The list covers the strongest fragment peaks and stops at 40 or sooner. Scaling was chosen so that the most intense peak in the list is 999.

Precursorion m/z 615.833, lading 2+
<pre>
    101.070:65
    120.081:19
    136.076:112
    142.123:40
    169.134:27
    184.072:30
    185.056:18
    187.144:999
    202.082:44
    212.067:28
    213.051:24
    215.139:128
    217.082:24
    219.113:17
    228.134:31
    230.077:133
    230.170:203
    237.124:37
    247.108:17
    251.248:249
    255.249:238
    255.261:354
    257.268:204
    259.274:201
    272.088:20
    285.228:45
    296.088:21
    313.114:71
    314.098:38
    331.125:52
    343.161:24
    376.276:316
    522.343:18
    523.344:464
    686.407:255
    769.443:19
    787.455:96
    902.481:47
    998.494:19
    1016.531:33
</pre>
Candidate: TLNDTYFK[+229.1629], firm, 99%
PTMs: a TMT 6/10/11-plex tag on K8
Explained intensity: 64%
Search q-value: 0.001
Species: Cyprinodon variegatus
Precursor neutral mass: 1229.651 Da
Fragment annotation:
Imm-F	120.081
Imm-Y	136.076
a2	187.144
ND-CO internal	202.082
b2	215.139
DT internal	217.082
LN internal	228.134
ND internal	230.077
intact tag	230.170
NDT-H2O internal	313.114
NDT internal	331.125
LND internal	343.161
y1	376.276
y2	523.344
y3	686.407
y4-H2O	769.443
y4	787.455
y5	902.481
y6	1016.531

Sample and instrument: The sample material stems from Cyprinodon variegatus. Conditions of this sample: run type: fraction series; material: liver; sex: male; TMT mix: 5 ethinyl estradiol 100 ng/L pools and 5 solvent control (DMSO) pools; time: 7 days exposure. Digest: trypsin. Which instrument? LTQ Orbitrap Elite.